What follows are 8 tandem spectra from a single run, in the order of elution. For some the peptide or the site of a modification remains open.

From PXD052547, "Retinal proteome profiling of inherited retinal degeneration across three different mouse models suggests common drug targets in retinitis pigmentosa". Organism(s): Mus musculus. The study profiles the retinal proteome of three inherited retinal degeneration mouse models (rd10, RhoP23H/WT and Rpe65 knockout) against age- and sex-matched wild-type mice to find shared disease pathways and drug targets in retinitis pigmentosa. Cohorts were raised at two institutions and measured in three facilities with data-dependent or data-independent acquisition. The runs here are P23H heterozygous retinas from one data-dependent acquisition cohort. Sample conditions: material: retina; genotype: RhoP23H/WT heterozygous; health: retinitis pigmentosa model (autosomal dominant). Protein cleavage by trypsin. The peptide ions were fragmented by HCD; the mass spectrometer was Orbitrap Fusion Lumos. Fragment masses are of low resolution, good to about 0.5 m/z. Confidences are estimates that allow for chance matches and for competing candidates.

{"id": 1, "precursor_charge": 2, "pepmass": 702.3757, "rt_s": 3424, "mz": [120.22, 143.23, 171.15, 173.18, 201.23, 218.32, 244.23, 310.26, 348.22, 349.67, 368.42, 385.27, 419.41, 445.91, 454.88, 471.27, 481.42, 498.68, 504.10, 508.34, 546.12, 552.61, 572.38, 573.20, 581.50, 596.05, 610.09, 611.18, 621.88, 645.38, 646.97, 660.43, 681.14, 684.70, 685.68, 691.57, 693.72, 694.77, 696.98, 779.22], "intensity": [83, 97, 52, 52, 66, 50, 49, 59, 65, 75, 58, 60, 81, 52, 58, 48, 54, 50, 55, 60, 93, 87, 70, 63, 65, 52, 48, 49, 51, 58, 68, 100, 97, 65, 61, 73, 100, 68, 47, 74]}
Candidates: {"GGVK[Carbamyl]IVFSPEEAK": 0.90}
Mods: carbamylation on K4 | Explained intensity: 19% | Bonds covered: 5 of 12 | Source protein: Succinate--CoA ligase [ADP-forming] subunit beta, mitochondrial (Sucla2, Q9Z2I9) | Position in protein: 117-129 | Neutral mass: 1402.737 Da
Matched peaks:
  660.43 y6
  693.72 precursor-H2O++
  120.22 F immonium
  385.27 b4
  645.38 y11++
  596.05 y10++
  218.32 y2

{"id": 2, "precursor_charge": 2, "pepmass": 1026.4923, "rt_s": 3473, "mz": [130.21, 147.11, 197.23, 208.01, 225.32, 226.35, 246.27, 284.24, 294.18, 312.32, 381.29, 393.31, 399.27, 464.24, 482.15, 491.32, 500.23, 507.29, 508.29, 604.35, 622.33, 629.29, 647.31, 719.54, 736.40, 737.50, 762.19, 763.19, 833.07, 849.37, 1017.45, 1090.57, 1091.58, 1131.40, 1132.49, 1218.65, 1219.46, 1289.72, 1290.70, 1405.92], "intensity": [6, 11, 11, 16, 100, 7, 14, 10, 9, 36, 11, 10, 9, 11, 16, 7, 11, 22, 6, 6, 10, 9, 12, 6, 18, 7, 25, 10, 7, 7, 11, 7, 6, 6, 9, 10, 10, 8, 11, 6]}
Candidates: {"FLSNC[Carbamidomethyl]NPEQLERLC[Carbamidomethyl]ASL picked at isotope +1": 0.25, "ELQ[Deamidated]QELQEYEVVAESEK": 0.15, "ELQQ[Deamidated]ELQEYEVVAESEK": 0.10}
Neutral mass: 2050.970 Da (M+1 peak)
Matched peaks for the first candidate:
  736.40 b6
  622.33 b5
  1218.65 y10
  737.50 b6 isotope
  1090.57 b9
  719.54 y6
  604.35 b5-H2O

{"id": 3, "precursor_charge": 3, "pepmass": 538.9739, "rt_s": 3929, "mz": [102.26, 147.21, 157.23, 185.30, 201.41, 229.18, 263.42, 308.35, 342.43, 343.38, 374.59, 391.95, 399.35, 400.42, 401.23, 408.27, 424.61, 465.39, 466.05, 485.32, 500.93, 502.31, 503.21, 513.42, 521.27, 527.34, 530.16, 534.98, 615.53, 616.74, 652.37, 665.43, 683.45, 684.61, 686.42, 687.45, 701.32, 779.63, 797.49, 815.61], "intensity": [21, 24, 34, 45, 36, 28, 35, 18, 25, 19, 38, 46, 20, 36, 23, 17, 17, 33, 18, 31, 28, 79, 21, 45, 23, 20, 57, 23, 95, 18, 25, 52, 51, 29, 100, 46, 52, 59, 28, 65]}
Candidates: {"IK[Carbamyl]DLSTVEALQNLK": 0.55}
Neutral mass: 1613.900 Da
Matched peaks:
  686.42 y6
  615.53 y5
  502.31 y4
  815.61 y7
  701.32 b6
  683.45 b6-H2O
  687.45 y6 isotope
  513.42 b4
  374.59 y3
  400.42 b3
  465.39 b8++
  684.61 b6-H2O isotope
  500.93 b9++
  147.21 y1
  503.21 y4 isotope
  399.35 y7-H2O++
  308.35 y5++
  408.27 y7++

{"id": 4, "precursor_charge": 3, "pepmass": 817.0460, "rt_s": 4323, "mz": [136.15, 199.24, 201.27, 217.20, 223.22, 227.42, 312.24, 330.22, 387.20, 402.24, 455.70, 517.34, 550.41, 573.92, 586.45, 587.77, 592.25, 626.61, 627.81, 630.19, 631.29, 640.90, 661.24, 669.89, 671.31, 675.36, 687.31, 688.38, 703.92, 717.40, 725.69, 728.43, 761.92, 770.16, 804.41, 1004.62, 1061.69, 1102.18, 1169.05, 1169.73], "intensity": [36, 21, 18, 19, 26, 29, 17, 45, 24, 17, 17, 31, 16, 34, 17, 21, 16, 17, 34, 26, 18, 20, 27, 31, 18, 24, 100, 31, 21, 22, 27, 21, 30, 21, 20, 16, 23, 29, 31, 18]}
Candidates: {"IMEAM[Oxidation]VASPEC[Carbamidomethyl]LSYYGLDNIR picked at isotope +1": 0.60, "IM[Oxidation]EAMVASPEC[Carbamidomethyl]LSYYGLDNIR picked at isotope +1": 0.20}
The site of the modification is ambiguous.
Neutral mass: 2448.116 Da (M+1 peak)
Matched peaks for the first candidate:
  687.31 y6
  136.15 Y immonium
  517.34 y4
  688.38 y6 isotope
  630.19 y5
  223.22 b4++
  402.24 y3
  592.25 b5

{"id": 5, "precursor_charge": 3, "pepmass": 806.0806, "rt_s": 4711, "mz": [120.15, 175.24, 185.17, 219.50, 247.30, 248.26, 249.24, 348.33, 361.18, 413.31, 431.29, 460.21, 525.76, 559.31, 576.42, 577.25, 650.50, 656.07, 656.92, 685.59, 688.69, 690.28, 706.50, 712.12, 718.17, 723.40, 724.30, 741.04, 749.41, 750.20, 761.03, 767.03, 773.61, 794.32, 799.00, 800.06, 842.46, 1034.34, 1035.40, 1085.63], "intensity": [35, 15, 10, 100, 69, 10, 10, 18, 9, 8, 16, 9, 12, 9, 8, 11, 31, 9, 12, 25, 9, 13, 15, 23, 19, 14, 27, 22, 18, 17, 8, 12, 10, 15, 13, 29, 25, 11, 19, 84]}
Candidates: {"VFTTQELVQAFTHAPAALEADR picked at isotope +1": 0.85}
Mods: none | Explained intensity: 37% | Bonds covered: 10 of 21 | Source protein: Activator of 90 kDa heat shock protein ATPase homolog 1 (Ahsa1, Q8BK64) | Position in protein: 225-246 | Neutral mass: 2415.220 Da (M+1 peak)
Matched peaks:
  247.30 b2
  120.15 F immonium
  800.06 precursor-H2O+++
  685.59 y13++
  842.46 y8
  348.33 b3
  749.41 y14++
  431.29 b4-H2O
  706.50 b6
  175.24 y1
  799.00 y15++
  690.28 y19+++
  361.18 y3
  576.42 y11++

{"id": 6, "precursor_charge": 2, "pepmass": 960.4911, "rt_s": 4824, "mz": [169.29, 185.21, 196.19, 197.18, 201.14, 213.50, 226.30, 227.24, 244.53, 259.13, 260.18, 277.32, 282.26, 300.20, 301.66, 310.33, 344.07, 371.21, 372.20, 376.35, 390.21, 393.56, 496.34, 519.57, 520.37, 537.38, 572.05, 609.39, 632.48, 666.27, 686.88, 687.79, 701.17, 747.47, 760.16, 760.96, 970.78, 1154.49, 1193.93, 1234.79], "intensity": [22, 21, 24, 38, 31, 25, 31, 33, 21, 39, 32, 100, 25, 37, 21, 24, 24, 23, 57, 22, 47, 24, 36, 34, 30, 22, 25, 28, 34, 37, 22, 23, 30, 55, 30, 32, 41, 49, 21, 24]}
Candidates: {"EM[Oxidation]IFEVLAPLAENDAIK picked at isotope +1": 0.65}
Neutral mass: 1918.968 Da (M+1 peak)
Matched peaks:
  277.32 b2
  372.20 b3-H2O
  747.47 b6-H2O
  1154.49 y11
  390.21 b3
  970.78 y9
  259.13 b2-H2O
  666.27 b5
  760.16 y7
  537.38 b4

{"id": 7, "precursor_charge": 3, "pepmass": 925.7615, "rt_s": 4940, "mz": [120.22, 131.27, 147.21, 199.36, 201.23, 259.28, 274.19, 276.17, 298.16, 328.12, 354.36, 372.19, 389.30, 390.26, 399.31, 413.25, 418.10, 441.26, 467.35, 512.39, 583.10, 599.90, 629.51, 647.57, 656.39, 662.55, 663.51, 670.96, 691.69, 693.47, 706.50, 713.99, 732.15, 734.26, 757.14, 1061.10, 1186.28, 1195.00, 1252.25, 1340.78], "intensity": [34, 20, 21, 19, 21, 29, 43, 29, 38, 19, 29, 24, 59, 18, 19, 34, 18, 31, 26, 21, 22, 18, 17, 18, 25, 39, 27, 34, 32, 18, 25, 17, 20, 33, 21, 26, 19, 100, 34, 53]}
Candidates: {"EEILDNWNMFVGSQATNYGEDLTK picked at isotope +1": 0.65}
Neutral mass: 2774.263 Da (M+1 peak)
Matched peaks:
  662.55 y6
  413.25 y7++
  120.22 F immonium
  259.28 b2
  354.36 b3-H2O
  467.35 b4-H2O
  372.19 b3
  147.21 y1

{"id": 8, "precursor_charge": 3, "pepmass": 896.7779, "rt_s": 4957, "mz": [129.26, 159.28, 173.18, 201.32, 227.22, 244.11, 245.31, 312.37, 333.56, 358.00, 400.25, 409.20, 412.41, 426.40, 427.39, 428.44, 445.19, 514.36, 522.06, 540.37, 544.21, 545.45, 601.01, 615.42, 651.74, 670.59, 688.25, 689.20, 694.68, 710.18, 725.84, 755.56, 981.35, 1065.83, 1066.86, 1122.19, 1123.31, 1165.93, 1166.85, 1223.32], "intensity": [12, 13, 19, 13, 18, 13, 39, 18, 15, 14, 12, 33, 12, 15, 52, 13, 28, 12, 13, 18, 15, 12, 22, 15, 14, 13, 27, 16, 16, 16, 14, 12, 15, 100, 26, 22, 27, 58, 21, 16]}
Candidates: {"EDLSLGLETQWLKDELESGPNWK picked at isotope +1": 0.85}
Mods: none | Explained intensity: 48% | Bonds covered: 9 of 22 | Neutral mass: 2687.312 Da (M+1 peak)
Matched peaks:
  1065.83 y18++
  1165.93 y20++
  245.31 b2
  409.20 y7++
  445.19 b4
  688.25 y6
  1122.19 y19++
  540.37 b5-H2O
  689.20 y6 isotope
  615.42 b6
  544.21 y4
  651.74 y11++
  358.00 b3
  159.28 W immonium